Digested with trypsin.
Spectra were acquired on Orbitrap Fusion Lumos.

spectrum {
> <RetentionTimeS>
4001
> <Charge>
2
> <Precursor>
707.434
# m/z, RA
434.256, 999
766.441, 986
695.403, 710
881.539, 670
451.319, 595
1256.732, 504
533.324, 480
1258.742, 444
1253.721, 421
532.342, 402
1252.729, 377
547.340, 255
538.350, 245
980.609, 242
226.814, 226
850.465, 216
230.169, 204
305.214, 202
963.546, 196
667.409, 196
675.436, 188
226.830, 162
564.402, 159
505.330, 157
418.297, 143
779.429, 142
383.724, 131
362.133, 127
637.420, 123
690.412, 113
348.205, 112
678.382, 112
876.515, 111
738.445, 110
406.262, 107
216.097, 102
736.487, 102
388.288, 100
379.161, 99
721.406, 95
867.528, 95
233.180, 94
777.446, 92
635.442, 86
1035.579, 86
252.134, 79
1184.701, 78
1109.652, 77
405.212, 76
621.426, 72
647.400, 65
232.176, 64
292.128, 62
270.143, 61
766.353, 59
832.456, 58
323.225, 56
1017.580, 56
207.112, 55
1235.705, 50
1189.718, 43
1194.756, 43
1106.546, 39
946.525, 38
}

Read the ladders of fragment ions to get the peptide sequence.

For precursor m/z 707.434 and charge 2+: neutral mass 1412.853 Da.

y series (read from the C-terminus; start 19.018, water plus a proton):
y1 451.319: +432.301 = K(+304.21)
y2 564.402: +113.083 = L/I
y3 635.442: +71.040 = A
y4 736.487: +101.045 = T
y5 867.528: +131.041 = M
y6 980.609: +113.081 = L/I
What is left from the last y ion to MH+: 433.25 = E with the terminal +304.21

Series: b; read from: N-terminus; start: a proton (1.007):
b1 434.256: +433.249 = E with the terminal +304.21
b2 547.340: +113.084 = L/I
b3 678.382: +131.042 = M
b4 779.429: +101.047 = T
b5 850.465: +71.036 = A
b6 963.546: +113.081 = L/I
Going from the last b ion to the whole peptide (MH+ minus water): 432.30 = K(+304.21)

The assignment is (tmtpro)-EIMTAIK(tmtpro), and calculation gives its mass as 1412.856 Da. The ladders do not distinguish L from I.

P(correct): 99%
Peak labels: 305.214 whole tag | 406.262 a1 | 434.256 b1 | 451.319 y1 | 547.340 b2 | 564.402 y2 | 635.442 y3 | 678.382 b3 | 736.487 y4 | 779.429 b4 | 832.456 b5-H2O | 850.465 b5 | 867.528 y5 | 963.546 b6 | 980.609 y6